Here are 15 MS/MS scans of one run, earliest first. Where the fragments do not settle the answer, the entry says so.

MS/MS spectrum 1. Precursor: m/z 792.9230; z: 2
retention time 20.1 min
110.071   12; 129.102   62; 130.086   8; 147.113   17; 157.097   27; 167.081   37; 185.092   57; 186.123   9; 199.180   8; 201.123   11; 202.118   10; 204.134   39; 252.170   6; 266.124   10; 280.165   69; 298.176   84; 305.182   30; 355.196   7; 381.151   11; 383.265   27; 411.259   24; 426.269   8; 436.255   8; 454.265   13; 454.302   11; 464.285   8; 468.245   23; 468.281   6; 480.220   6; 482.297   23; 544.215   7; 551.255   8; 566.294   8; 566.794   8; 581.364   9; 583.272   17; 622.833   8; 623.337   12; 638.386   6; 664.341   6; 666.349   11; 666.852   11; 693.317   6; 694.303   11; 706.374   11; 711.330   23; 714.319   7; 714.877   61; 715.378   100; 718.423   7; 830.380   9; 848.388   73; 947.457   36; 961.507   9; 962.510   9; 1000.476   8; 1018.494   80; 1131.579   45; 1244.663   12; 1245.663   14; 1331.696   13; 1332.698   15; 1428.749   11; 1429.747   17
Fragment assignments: no assignments
Candidate: unidentified

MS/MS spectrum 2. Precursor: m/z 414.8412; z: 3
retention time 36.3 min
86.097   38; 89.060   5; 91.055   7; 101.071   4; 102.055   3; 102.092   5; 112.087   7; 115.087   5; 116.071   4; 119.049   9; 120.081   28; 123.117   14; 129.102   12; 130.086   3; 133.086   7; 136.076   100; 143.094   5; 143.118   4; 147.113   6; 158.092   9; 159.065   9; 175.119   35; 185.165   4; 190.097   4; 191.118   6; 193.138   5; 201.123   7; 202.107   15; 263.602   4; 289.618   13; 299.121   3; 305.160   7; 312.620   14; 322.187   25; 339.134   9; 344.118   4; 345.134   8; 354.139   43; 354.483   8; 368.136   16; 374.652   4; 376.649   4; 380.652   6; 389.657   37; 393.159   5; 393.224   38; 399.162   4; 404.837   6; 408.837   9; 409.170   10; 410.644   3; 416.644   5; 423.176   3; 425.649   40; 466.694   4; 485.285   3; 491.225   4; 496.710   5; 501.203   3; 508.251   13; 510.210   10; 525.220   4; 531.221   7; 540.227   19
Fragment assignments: 175.119 (y1 +R) | 322.187 (y2 +F) | 393.224 (y3 +A) | 508.251 (y4 +D) | 423.176 (y7^2 +GLE(+37.95)) | 496.710 (y8^2 +F) | 540.227 (y9^2 +S) | 158.092 (y1-17) | 305.160 (y2-17) | 491.225 (y4-17) | 531.221 (y9-18^2) | 408.837 (precursor-18^3) | 409.170 (precursor-17^3) | 86.097 (Imm-L/I) | 112.087 (Imm-R-17) | 120.081 (Imm-F) | 136.076 (Imm-Y)
Candidate: YSFGLEDAFR + a calcium ion in place of two protons (+37.947 Da) (site open), 90%

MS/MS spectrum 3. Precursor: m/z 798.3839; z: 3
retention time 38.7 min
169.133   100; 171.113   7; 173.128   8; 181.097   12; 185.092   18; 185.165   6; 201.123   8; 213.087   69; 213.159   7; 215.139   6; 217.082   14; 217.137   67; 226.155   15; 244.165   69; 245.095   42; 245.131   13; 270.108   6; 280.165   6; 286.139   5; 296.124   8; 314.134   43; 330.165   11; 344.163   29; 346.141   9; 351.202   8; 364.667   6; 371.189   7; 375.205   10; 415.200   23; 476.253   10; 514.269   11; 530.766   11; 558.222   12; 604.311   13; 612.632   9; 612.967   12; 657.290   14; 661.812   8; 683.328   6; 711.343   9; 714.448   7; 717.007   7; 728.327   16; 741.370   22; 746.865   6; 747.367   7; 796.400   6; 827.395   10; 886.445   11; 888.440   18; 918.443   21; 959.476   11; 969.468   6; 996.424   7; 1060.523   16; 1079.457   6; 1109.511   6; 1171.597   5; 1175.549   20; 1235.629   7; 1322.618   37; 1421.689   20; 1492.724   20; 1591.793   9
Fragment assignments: 244.165 (y2 +PK) | 375.205 (y3 +M) | 476.253 (y4 +T) | 604.311 (y5 +Q) | 741.370 (y6 +H) | 371.189 (y6^2) | 888.440 (y7 +F) | 959.476 (y8 +A) | 1060.523 (y9 +T) | 530.766 (y9^2) | 1175.549 (y10 +D) | 1322.618 (y11 +F) | 661.812 (y11^2) | 1421.689 (y12 +V) | 711.343 (y12^2) | 1492.724 (y13 +A) | 746.865 (y13^2) | 1591.793 (y14 +V) | 796.400 (y14^2) | 918.443 (y16^2 +PM(+15.99)) | 717.007 (y19^3 +PN(+0.98)T) | 245.131 (b2 +LM) | 226.155 (y2-18) | 886.445 (y16-64^2) | 217.137 (a2) | 171.113 (int. VA) | 185.092 (int. PN(+0.98)-28) | 213.087 (int. PN(+0.98)) | 217.082 (int. N(+0.98)T) | 245.095 (int. PM(+15.99)) | 296.124 (int. PN(+0.98)T-18) | 314.134 (int. PN(+0.98)T) | 344.163 (int. PM(+15.99)V) | 346.141 (int. TPM(+15.99)) | 415.200 (int. PM(+15.99)VA) | 514.269 (int. PM(+15.99)VAV) | 558.222 (int. PN(+0.98)TPM(+15.99)) | 657.290 (int. PN(+0.98)TPM(+15.99)V) | 747.367 (y13^2 13C)
Candidate: LMPN(+0.98)TPM(+15.99)VAVFDTAFHQTMPK, 80%; LMPNTPM(+15.99)VAVFDTAFHQTMPK isolated at M+1, 5%
Deamidation and a 13C precursor both add about 1 Da.

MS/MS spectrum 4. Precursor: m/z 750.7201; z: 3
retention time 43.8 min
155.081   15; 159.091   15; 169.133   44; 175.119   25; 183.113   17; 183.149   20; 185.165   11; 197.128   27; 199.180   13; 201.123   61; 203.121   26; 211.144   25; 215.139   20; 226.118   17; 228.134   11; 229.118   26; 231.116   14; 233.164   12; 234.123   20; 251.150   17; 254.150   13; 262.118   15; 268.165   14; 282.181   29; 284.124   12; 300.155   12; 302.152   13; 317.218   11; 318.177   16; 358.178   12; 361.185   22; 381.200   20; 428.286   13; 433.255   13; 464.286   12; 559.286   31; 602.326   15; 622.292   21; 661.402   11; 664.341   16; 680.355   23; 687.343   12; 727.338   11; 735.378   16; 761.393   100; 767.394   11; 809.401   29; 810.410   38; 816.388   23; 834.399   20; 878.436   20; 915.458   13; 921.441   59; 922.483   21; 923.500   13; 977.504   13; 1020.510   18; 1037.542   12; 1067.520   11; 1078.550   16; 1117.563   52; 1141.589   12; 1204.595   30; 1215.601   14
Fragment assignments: 317.218 (y3 +GIK) | 464.286 (y4 +F) | 680.355 (y6 +SE) | 809.401 (y7 +E) | 922.483 (y8 +I) | 251.150 (b2 +IH) | 661.402 (b6) | 1067.520 (b10) | 664.341 (b12^2 +FL) | 433.255 (b4-18) | 810.410 (y7 13C)
Candidate: IHSIPIM(+15.99)SGDFLIESEFGIK isolated at M+1, 90%
Modifications: oxidation on M7

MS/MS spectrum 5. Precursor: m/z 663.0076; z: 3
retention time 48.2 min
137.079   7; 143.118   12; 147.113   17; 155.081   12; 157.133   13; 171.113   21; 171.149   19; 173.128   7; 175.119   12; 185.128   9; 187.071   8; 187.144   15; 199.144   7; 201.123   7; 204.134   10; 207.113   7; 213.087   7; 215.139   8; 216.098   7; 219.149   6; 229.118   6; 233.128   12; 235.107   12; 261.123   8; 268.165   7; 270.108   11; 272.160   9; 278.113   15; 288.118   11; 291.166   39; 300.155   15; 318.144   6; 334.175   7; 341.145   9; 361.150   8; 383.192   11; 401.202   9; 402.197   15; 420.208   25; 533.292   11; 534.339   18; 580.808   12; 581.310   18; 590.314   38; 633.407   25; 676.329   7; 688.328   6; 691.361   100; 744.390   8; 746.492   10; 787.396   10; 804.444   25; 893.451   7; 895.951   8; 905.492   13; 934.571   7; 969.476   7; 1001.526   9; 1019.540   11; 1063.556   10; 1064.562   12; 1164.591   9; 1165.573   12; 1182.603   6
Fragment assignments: 147.113 (y1 +K) | 204.134 (y2 +G) | 291.166 (y3 +S) | 420.208 (y4 +Q(+0.98)) | 533.292 (y5 +I) | 590.314 (y6 +G) | 691.361 (y7 +T) | 804.444 (y8 +I) | 905.492 (y9 +T) | 1019.540 (y10 +N) | 1182.603 (y11 +Y) | 171.113 (b2 +IG) | 300.155 (b3 +E) | 401.202 (b4 +T) | 137.079 (y3-18^2) | 402.197 (y4-18) | 1001.526 (y10-18) | 1164.591 (y11-18) | 383.192 (b4-18) | 688.328 (b7-18) | 787.396 (b8-18) | 143.118 (a2) | 272.160 (a3) | 187.071 (int. GE) | 187.144 (int. TI-28) | 207.113 (int. SF-28) | 215.139 (int. TI) | 216.098 (int. NT) | 235.107 (int. SF) | 270.108 (int. GET-18) | 278.113 (int. YN) | 288.118 (int. GET) | 334.175 (int. SFV)
Candidate: IGETASFVYNTITGIQ(+0.98)SGK, 99%
Modifications: deamidation on Q16

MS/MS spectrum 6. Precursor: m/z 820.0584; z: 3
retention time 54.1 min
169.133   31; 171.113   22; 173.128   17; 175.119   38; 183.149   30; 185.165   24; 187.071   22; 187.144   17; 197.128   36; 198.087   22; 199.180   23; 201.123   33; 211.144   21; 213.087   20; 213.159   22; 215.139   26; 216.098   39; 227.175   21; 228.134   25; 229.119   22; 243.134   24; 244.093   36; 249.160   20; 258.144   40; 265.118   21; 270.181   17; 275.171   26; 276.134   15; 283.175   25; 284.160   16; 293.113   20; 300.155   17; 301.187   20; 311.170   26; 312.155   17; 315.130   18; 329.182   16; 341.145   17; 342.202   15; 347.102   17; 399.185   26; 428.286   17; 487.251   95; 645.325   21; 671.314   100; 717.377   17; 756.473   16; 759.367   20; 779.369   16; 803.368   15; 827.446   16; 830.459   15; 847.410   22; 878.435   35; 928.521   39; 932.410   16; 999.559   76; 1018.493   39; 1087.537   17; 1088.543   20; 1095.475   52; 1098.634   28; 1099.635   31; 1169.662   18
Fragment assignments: 275.171 (y2 +QK) | 487.251 (y4 +PD) | 803.368 (y6 +NW(+15.99)) | 932.410 (y7 +E) | 1095.475 (y8 +Y) | 216.098 (b3 +AGS) | 329.182 (b4 +L) | 1087.537 (b11) | 258.144 (y2-17) | 671.314 (y5-18) | 198.087 (b3-18) | 311.170 (b4-18) | 301.187 (a4) | 284.160 (int. PVS) | 341.145 (int. PDQ) | 399.185 (int. PVSD) | 645.325 (int. PVSDFV) | 1088.543 (b11 13C)
Candidate: AGSLPVSDFVNYIYENW(+15.99)PDQK, 40%

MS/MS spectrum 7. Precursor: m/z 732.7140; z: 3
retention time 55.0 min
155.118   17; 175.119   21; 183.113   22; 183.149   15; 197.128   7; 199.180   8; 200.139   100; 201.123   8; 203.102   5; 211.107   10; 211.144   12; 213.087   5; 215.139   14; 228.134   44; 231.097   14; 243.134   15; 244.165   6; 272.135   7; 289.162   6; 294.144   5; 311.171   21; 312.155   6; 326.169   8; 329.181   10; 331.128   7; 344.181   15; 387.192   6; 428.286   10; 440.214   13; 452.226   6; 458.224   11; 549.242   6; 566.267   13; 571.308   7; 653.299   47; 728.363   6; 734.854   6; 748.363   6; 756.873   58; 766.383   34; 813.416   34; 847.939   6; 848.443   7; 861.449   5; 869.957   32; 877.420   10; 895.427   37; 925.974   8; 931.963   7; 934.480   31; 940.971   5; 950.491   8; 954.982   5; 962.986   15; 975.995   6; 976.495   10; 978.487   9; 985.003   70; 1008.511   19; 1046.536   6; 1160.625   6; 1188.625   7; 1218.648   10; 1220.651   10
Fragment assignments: no assignments
Candidate: no peptide assigned

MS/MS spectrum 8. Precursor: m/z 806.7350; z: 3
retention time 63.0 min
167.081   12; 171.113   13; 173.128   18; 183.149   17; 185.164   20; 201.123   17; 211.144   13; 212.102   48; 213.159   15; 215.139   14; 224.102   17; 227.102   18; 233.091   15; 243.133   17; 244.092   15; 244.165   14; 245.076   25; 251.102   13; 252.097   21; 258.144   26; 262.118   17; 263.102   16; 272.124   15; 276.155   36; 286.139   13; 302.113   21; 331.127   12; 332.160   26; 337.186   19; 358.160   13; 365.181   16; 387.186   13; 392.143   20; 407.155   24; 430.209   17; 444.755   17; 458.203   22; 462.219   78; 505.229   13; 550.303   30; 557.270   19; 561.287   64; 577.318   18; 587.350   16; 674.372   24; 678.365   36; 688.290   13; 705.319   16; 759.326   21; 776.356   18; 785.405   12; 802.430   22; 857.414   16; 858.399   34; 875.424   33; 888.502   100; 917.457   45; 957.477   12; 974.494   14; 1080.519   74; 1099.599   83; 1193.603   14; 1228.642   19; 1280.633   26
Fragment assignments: 276.155 (y2 +EK) | 462.219 (y4 +GE) | 561.287 (y5 +V) | 674.372 (y6 +I) | 802.430 (y7 +Q) | 917.457 (y8 +D) | 1080.519 (y9 +Y) | 1193.603 (y10 +I) | 1280.633 (y11 +S) | 262.118 (b2 +FN) | 705.319 (b6) | 776.356 (b7 +A) | 875.424 (b8 +V) | 974.494 (b9 +V) | 258.144 (y2-18) | 387.186 (y3-18) | 785.405 (y7-17) | 688.290 (b6-17) | 759.326 (b7-17) | 857.414 (b8-18) | 858.399 (b8-17) | 171.113 (int. AV) | 173.128 (int. SI-28) | 185.164 (int. IV-28) | 201.123 (int. SI) | 213.159 (int. IV) | 233.091 (int. YS-18) | 244.092 (int. DQ) | 251.102 (int. YS) | 286.139 (int. VGE) | 331.127 (int. NTD) | 407.155 (int. YDQ)
Candidate: FNTDNIAVVYSIYDQIVGEEK isolated at M+1, 99%
Modifications: none

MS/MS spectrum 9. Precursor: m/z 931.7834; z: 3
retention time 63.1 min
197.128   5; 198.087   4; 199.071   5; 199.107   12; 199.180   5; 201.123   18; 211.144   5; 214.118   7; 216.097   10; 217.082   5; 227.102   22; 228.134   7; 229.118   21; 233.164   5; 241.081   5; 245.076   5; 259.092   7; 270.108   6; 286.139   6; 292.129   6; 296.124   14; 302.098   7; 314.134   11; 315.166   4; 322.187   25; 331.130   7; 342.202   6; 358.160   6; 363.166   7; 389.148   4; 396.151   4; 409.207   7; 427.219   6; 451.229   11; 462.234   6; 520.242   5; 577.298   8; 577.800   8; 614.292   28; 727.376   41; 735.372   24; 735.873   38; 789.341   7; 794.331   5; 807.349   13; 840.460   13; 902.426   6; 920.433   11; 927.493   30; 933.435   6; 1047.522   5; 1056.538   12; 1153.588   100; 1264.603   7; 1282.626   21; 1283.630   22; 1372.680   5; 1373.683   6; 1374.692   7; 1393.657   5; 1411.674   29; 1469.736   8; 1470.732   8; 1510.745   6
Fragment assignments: 322.187 (y2 +FR) | 451.229 (y3 +E) | 614.292 (y4 +Y) | 727.376 (y5 +I) | 840.460 (y6 +I) | 927.493 (y7 +S) | 1056.538 (y8 +E) | 1153.588 (y9 +P) | 577.298 (y9^2) | 1282.626 (y10 +E) | 1411.674 (y11 +E) | 1510.745 (y12 +V) | 229.118 (b2 +LD) | 358.160 (b3 +E) | 807.349 (b8) | 920.433 (b9 +I) | 1393.657 (y11-18) | 789.341 (b8-18) | 902.426 (b9-18) | 201.123 (a2) | 198.087 (int. TN-18) | 199.071 (int. ES-18) | 199.107 (int. EP-28) | 214.118 (int. NV) | 216.097 (int. TN) | 217.082 (int. ES) | 227.102 (int. EP) | 241.081 (int. EE-18) | 245.076 (int. DE) | 259.092 (int. EE) | 292.129 (int. SGF) | 296.124 (int. PES-18) | 302.098 (int. DEG) | 314.134 (int. PES) | 315.166 (int. TNV) | 363.166 (int. FTN) | 427.219 (int. PESI) | 462.234 (int. FTNV) | 577.800 (y9^2 13C) | 1283.630 (y10 13C)
Candidate: LDEGTSGFIFTNVEEPESIIYEFR isolated at M+1, 98%
Modifications: none

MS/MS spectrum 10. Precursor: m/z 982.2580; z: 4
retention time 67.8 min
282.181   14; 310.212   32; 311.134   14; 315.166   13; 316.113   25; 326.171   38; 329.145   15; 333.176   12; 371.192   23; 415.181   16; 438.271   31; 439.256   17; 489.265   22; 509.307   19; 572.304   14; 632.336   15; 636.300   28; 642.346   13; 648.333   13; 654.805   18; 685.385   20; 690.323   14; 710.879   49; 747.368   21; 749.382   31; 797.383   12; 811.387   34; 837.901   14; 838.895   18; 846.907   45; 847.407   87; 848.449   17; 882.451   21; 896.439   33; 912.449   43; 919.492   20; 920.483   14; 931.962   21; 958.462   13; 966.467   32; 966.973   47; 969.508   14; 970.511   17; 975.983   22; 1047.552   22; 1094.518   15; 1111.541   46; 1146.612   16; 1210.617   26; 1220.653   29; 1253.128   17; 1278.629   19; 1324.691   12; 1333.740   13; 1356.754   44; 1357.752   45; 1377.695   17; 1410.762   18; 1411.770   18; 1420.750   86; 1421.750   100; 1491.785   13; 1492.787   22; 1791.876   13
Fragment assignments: 489.265 (y4) | 636.300 (y5 +M(+15.99)) | 749.382 (y6 +L) | 912.449 (y7 +Y) | 1111.541 (y9 +QA) | 1210.617 (y10 +V) | 1420.750 (y12 +PL) | 710.879 (y12^2) | 1491.785 (y13 +A) | 648.333 (b6) | 1278.629 (b12) | 1377.695 (b13 +V) | 811.387 (b15^2 +DE) | 846.907 (b16^2 +A) | 1791.876 (b17 +V) | 896.439 (b17^2) | 931.962 (b18^2 +A) | 572.304 (y5-64) | 685.385 (y6-64) | 848.449 (y7-64) | 919.492 (y8-64) | 966.467 (y8-17) | 1094.518 (y9-17) | 1146.612 (y10-64) | 1356.754 (y12-64) | 837.901 (b16-18^2) | 282.181 (int. APL) | 310.212 (int. PLV) | 311.134 (int. EQA-18) | 315.166 (int. SLN) | 316.113 (int. DEA) | 329.145 (int. EQA) | 371.192 (int. IEQ) | 415.181 (int. VDEA) | 438.271 (int. PLVQ) | 509.307 (int. PLVQA) | 847.407 (b16^2 13C) | 1357.752 (y12-64 13C) | 1421.750 (y12 13C) | 1492.787 (y13 13C)
Candidate: LGYSLNSTDKAQVDEAVASLIEQAPLVQAYLM(+15.99)DQVK isolated at M+2, 90%
Modifications: oxidation on M32

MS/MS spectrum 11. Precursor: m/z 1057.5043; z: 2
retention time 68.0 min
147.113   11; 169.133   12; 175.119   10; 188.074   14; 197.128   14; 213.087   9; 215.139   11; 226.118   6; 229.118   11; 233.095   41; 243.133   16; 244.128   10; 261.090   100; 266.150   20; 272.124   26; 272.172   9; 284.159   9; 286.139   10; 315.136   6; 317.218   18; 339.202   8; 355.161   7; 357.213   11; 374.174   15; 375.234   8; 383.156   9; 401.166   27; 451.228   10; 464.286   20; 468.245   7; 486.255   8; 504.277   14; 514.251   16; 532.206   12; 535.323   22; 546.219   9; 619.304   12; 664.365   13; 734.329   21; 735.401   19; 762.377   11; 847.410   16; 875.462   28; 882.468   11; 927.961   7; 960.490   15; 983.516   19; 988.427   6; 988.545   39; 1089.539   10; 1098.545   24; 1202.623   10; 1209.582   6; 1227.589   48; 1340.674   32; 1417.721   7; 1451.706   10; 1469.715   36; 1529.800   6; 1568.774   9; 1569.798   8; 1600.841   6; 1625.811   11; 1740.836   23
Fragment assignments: 147.113 (y1 +K) | 317.218 (y3 +GI) | 464.286 (y4 +F) | 535.323 (y5 +A) | 664.365 (y6 +E) | 735.401 (y7 +A) | 882.468 (y8 +F) | 983.516 (y9 +T) | 1098.545 (y10 +D) | 1227.589 (y11 +E) | 1340.674 (y12 +I) | 1469.715 (y13 +E) | 1568.774 (y14 +V) | 1625.811 (y15 +G) | 1740.836 (y16 +N(+0.98)) | 261.090 (b2 +ME) | 374.174 (b3 +I) | 546.219 (b5 +N(+0.98)G) | 1209.582 (y11-18) | 1451.706 (y13-18) | 233.095 (a2) | 215.139 (int. EI-28) | 229.118 (int. IN(+0.98)) | 243.133 (int. EI) | 272.124 (int. N(+0.98)GV) | 286.139 (int. IN(+0.98)G) | 401.166 (int. N(+0.98)GVE)
Candidate: MEIN(+0.98)GVEIEDTFAEAFGIK, 99%
Modifications: deamidation on N4

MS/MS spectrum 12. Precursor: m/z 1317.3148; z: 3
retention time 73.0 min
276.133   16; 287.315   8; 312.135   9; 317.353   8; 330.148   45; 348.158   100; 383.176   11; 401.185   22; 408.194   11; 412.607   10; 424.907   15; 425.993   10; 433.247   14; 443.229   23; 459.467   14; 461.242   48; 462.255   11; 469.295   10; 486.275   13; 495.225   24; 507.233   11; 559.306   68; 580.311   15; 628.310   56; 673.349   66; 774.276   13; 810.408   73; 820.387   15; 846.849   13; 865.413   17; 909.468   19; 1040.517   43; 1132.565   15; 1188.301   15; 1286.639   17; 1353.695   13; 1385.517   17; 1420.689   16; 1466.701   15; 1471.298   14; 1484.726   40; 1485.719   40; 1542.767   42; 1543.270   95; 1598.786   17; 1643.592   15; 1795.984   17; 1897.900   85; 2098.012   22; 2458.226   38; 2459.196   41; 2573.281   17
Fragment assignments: 462.255 (y4) | 559.306 (y5 +P) | 673.349 (y6 +N) | 810.408 (y7 +H) | 909.468 (y8 +V) | 1040.517 (y9 +M) | 1353.695 (y12 +EAI) | 1484.726 (y13 +M) | 1897.900 (y17) | 2098.012 (y19 +TV) | 1542.767 (y28^2) | 348.158 (b3 +ISM(+15.99)) | 461.242 (b4 +I) | 865.413 (b7 +FQE) | 1466.701 (y13-18) | 1485.719 (y27-17^2) | 1598.786 (y29-17^2) | 330.148 (b3-18) | 443.229 (b4-18) | 433.247 (a4) | 276.133 (int. FQ) | 401.185 (int. PMTA) | 408.194 (int. M(+15.99)IF) | 495.225 (int. SM(+15.99)IF) | 628.310 (int. PMTALN) | 1543.270 (y28^2 13C)
Candidate: ISM(+15.99)IFQEPMTALNPVYTVGDQIMEAIMVHNPDISK isolated at M+1, 80%; ISM(+15.99)IFQEPMTALN(+0.98)PVYTVGDQIMEAIMVHNPDISK, 10%
Deamidation and a 13C precursor both add about 1 Da.

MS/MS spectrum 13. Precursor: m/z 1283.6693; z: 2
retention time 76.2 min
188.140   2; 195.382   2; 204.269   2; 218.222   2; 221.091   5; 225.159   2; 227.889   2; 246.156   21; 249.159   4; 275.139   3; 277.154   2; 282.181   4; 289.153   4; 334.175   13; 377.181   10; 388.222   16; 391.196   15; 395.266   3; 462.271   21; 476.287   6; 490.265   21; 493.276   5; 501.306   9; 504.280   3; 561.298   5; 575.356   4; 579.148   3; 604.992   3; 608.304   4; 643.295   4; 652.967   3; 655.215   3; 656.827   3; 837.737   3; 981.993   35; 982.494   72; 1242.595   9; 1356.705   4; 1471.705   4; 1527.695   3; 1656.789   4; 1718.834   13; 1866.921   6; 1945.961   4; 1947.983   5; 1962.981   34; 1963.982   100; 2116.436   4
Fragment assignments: 246.156 (y2 +AR) | 561.298 (y5 +SLD) | 1242.595 (y10) | 1962.981 (y17) | 981.993 (y17^2) | 334.175 (b3 +IGY) | 504.280 (b5 +IG) | 1945.961 (y17-17) | 476.287 (a5) | 391.196 (int. GYIG) | 493.276 (int. PPINA) | 608.304 (int. PPINAD) | 982.494 (y17^2 13C) | 1963.982 (y17 13C)
Candidate: IGYIGVPPINADIYEFIESLDAR isolated at M+1, 65%; IGYIGVPPIN(+0.98)ADIYEFIESLDAR, 25%
Deamidation and a 13C precursor both add about 1 Da.

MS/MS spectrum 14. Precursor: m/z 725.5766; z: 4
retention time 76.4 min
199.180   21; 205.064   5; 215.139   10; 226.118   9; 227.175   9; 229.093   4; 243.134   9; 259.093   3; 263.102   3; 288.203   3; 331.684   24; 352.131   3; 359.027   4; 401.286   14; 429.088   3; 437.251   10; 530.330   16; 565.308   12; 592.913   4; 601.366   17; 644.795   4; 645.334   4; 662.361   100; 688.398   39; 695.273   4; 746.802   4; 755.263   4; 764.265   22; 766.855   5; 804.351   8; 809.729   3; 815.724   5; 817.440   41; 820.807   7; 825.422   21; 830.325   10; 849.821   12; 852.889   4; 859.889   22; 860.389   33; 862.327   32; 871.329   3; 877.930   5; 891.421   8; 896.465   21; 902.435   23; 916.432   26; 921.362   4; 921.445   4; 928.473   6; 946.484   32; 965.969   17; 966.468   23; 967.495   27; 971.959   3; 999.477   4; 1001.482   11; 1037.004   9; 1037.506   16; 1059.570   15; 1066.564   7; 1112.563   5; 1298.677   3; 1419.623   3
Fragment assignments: 288.203 (y2 +LR) | 401.286 (y3 +L) | 530.330 (y4 +E) | 601.366 (y5 +A) | 688.398 (y6 +S) | 817.440 (y7 +E) | 946.484 (y8 +E) | 1059.570 (y9 +L) | 877.930 (y16^2) | 921.445 (y17^2 +S) | 971.959 (y18^2 +T) | 205.064 (b2 +M(+15.99)G) | 352.131 (b3 +F) | 695.273 (b6 +DDI) | 928.473 (y8-18)
Candidate: M(+15.99)GFDDIFDTSTGADLTVLEESAELLR + a calcium ion in place of two protons (+37.947 Da) (site open), 90%

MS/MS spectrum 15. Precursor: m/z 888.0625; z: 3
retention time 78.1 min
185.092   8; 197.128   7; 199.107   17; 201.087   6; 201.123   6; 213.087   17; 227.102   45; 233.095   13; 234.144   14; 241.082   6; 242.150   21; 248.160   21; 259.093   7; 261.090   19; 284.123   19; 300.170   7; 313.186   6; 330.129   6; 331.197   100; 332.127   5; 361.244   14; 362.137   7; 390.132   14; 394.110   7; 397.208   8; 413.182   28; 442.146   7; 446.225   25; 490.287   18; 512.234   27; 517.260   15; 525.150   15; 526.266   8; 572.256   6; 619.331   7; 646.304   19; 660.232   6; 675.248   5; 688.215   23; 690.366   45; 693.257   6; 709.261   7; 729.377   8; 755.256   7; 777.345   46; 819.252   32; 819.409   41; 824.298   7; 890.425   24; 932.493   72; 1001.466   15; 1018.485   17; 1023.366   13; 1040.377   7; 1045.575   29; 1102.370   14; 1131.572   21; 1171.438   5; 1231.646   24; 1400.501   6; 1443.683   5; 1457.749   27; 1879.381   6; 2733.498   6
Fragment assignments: 248.160 (y2 +TK) | 361.244 (y3 +L) | 490.287 (y4 +E) | 619.331 (y5 +E) | 690.366 (y6 +A) | 819.409 (y7 +E) | 932.493 (y8 +L) | 1045.575 (y9 +L) | 1231.646 (y10 +W) | 1457.749 (y12 +PE) | 729.377 (y12^2) | 233.095 (b2 +MT) | 330.129 (int. EAE) | 362.137 (int. TME) | 390.132 (int. MEE) | 413.182 (int. PEW) | 526.266 (int. PEWL)
Candidate: MTMEEM(+15.99)AESFPEWLLEAEELTK isolated at M+2, 60%; MTM(+15.99)EEMAESFPEWLLEAEELTK isolated at M+2, 35%
The fragments leave the site open.

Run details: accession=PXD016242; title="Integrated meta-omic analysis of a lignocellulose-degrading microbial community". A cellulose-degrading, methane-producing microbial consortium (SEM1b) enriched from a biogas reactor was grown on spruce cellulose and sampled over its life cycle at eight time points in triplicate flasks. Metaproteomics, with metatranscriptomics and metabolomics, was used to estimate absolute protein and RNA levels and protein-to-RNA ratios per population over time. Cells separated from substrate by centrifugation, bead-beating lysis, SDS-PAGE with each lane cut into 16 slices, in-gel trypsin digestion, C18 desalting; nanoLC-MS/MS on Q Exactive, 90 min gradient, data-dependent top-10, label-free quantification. Experimental condition: organism: SEM1b microbial consortium (Ruminiclostridium thermocellum, Coprothermobacter proteolyticus, Methanothermobacter thermautotrophicus and others); material: cells from culture; medium: spruce cellulose medium; time: 13 h. Digestion: trypsin. Spectra were recorded on Q Exactive using HCD fragmentation.